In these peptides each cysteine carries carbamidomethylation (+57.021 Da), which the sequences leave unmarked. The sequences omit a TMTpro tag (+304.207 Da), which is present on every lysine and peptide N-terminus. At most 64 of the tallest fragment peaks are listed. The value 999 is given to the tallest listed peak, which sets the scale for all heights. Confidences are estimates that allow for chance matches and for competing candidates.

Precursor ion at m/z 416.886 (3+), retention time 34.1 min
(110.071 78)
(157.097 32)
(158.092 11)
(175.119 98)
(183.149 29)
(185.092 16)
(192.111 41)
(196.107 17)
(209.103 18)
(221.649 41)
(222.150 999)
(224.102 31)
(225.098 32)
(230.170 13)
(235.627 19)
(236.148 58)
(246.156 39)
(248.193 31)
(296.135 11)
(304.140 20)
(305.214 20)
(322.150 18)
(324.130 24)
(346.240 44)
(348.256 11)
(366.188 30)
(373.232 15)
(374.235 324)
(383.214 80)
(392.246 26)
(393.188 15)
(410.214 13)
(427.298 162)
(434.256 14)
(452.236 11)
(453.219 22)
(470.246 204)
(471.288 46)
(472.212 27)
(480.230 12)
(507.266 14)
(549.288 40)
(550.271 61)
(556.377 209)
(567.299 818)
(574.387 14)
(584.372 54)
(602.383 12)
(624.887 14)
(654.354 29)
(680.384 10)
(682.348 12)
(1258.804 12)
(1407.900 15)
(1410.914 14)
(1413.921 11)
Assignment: S[Phospho]PLPSHAR (high, 99%)
Modifications: phosphorylation on S1
Bonds covered: 7 of 7
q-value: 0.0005
Source protein: Myelin basic protein (Mbp, P02688)
Taxon: Rattus norvegicus
Precursor neutral mass: 1247.636 Da
Residues whose order the peaks leave open: none
Ion assignments: y1 at 175.119 | y2 at 246.156 | y3 at 383.214 | y3 2+ at 192.111 | y4 at 470.246 | y4 2+ at 235.627 | y5 at 567.299 | y6 at 680.384 | b1 at 472.212 | b3 at 682.348 | y1-NH3 at 158.092 | y3-NH3 at 366.188 | y4-H2O at 452.236 | y4-NH3 at 453.219 | y5-H2O at 549.288 | y5-NH3 at 550.271 | b2-H3PO4 at 471.288 | b3-H3PO4 at 584.372 | a3 at 654.354 | PS-CO internal at 157.097 | PS internal at 185.092 | HA internal at 209.103 | SH internal at 225.098 | SHA internal at 296.135 | PSH-H2O internal at 304.140 | PSH internal at 322.150 | PSHA internal at 393.188 | imm. H at 110.071 | intact tag at 305.214

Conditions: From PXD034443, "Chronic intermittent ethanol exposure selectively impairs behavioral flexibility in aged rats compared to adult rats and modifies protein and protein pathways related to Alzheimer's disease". The biological source of the sample is Rattus norvegicus. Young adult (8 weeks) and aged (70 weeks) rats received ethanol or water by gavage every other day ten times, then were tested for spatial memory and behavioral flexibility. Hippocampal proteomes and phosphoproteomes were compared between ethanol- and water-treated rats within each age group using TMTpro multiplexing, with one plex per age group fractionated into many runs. Sample conditions: material: hippocampus; time: aged (70 weeks old at start); extract: phosphopeptide enrichment; tmt mix: ethanol gavage and water gavage rats; fraction: 11. The peptides result from digestion with trypsin. Acquisition was done on Q Exactive HF.